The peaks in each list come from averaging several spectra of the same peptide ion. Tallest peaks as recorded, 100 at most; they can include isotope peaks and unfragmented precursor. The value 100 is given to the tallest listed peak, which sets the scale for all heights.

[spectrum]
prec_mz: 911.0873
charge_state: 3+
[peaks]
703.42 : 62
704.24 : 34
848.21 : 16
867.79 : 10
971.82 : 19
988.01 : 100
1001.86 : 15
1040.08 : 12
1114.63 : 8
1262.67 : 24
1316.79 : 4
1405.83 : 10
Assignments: y12(2+) (703.42); y22(3+) (848.21); y16-H3PO4(2+) (867.79); y22-H2O(2+) (1262.67); y12 or b12-H2O (1405.83)
Match: (ac)-M(ox)LAIFHEAFAHPPEELNS(ph)PASEK(me2) (prob. 45%) or (ac)-M(ox)LAIFHEAFAHPPEELNSPAS(ph)EK(me2) (prob. 10%) or other (prob. 45%)

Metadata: Taxon: Arabidopsis thaliana. Fragment ions were generated by CID. Low-resolution MS/MS; allow 0.5 m/z on fragment masses.